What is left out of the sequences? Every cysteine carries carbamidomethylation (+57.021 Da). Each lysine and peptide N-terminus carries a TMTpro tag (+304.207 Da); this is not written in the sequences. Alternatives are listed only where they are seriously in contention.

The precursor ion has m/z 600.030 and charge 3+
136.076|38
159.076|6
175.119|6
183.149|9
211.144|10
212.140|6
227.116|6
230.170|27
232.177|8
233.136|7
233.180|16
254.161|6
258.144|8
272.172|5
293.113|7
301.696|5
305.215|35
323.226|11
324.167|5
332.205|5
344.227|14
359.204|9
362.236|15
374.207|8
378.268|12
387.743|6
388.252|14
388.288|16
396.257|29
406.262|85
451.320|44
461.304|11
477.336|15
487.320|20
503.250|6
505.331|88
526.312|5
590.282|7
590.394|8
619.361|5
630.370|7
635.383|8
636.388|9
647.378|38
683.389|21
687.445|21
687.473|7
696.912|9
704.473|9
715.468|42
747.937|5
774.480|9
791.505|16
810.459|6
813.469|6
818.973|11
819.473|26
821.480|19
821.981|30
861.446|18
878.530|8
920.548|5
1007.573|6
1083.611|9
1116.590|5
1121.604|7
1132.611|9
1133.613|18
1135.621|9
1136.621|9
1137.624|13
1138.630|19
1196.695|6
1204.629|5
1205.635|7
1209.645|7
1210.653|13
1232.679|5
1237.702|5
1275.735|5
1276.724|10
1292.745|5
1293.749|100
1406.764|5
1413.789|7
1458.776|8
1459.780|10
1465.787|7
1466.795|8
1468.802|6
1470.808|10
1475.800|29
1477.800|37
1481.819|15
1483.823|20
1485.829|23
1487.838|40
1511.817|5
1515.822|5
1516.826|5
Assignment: TVPLYESPRK, secure, 99%
Molecular formula: C70[13C]14H138N16[15N]4O22 | Monoisotopic mass: 1797.0646 Da | Backbone bonds with an ion: 8 of 9 | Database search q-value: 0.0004 | From protein: DNA damage-binding protein 1 (Ddb1, Q3U1J4) | Species: Mus musculus | Order not fixed by the main ion series: P8-R9
Ion assignments:
| m/z | ion |
|---|---|
| 451.320 | y1 |
| 704.473 | y3 |
| 791.505 | y4 |
| 396.257 | y4++ |
| 920.548 | y5 |
| 1083.611 | y6 |
| 1196.695 | y7 |
| 1293.749 | y8 |
| 647.378 | y8++ |
| 696.912 | y9++ |
| 406.262 | b1 |
| 505.331 | b2 |
| 715.468 | b4 |
| 878.530 | b5 |
| 1007.573 | b6 |
| 590.394 | y2-NH3 |
| 687.445 | y3-NH3 |
| 344.227 | y3-NH3++ |
| 774.480 | y4-NH3 |
| 387.743 | y4-NH3++ |
| 1275.735 | y8-H2O |
| 1276.724 | y8-NH3 |
| 487.320 | b2-H2O |
| 378.268 | a1 |
| 477.336 | a2 |
| 687.473 | a4 |
| 183.149 | int(PL-CO) |
| 211.144 | int(PL) |
| 254.161 | int(PR) |
| 293.113 | int(YE) |
| 374.207 | int(PLY) |
| 503.250 | int(PLYE) |
| 590.282 | int(PLYES) |
| 136.076 | Imm-Y |
| 305.215 | whole tag |

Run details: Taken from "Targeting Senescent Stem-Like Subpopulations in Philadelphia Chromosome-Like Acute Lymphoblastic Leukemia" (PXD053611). Sample: Mus musculus. The sample: run type: fraction series; material: leukemia cells from xenograft; health: CRLF2-rearranged Ph-like B-cell acute lymphoblastic leukemia; treatment: ruxolitinib in vivo; extract: TiO2 phosphopeptide enrichment; mixed channels: ruxolitinib 0, 3, 7, 28, 56 days in two xenograft models; fraction: 16. Digestion of the proteins employed trypsin. Spectra were recorded on Q Exactive HF using HCD fragmentation.